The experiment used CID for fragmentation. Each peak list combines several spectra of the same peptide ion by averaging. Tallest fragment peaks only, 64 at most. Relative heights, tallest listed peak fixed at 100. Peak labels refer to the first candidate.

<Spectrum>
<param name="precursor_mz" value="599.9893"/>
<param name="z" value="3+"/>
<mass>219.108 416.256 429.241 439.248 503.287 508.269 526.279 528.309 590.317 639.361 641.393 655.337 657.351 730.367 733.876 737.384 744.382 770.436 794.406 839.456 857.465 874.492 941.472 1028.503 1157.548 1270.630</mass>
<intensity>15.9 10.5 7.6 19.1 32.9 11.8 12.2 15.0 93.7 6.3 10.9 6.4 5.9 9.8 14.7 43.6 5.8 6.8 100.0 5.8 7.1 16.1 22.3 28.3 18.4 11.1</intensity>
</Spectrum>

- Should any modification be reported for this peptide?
  No, none to report.

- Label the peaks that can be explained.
  219.11 -> b2, 416.26 -> y3, 429.24 -> b4, 439.25 -> int PVIE, 503.29 -> y4, 526.28 -> int PVIES, 528.31 -> b5, 590.32 -> y5, 641.39 -> b6, 733.88 -> y13(2+), 737.38 -> y6, 770.44 -> b7, 794.41 -> y7, 839.46 -> b8-H2O, 857.47 -> b8, 941.47 -> y8, 1028.50 -> y9, 1157.55 -> y10, 1270.63 -> y11

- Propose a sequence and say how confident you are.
  AFLPVIESFGFSSQLR
Match confidence: very high

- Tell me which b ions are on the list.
  b2, b4, b5, b6, b7 and b8.